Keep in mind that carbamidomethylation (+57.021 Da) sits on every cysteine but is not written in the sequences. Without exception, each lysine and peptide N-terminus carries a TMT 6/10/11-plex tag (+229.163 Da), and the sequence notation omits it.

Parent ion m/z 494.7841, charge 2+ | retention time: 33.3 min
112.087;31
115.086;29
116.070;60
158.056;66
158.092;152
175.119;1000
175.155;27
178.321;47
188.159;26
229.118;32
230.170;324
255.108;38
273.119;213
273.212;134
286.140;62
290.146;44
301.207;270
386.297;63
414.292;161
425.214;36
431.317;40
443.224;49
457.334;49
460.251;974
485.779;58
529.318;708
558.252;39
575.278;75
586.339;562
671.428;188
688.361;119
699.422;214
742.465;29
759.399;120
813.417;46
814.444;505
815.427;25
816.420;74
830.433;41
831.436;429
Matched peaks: {"y1": 175.12, "y2": 290.15, "y4": 460.25, "y5": 575.28, "y6": 688.36, "b1": 301.21, "b2": 414.29, "b3": 529.32, "b4": 586.34, "b5": 699.42, "b6": 814.44, "y1-NH3": 158.09, "y2-NH3": 273.12, "y4-NH3": 443.22, "y5-NH3": 558.25, "a1": 273.21, "a2": 386.30, "a5": 671.43, "parent-H2O++": 485.78, "internal ID": 229.12, "internal IDG": 286.14, "Imm-R-NH3": 112.09, "tag ion": 230.17}
Call: AIDGLDR
Match probability: 99%
Theoretical neutral mass: 987.5552 Da; Precursor error: -1.6 ppm; Matched intensity: 84%; Protein match: Aldo-keto reductase family 1 member C3 (AKR1C3, P42330); Organism: Homo sapiens

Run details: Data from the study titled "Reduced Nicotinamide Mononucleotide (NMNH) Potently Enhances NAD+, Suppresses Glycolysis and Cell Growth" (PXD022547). Taxon: Homo sapiens. Sample details: material: cultured cells. Cleavage enzyme: trypsin. Mass spectrometer Orbitrap Fusion Lumos, fragmentation HCD.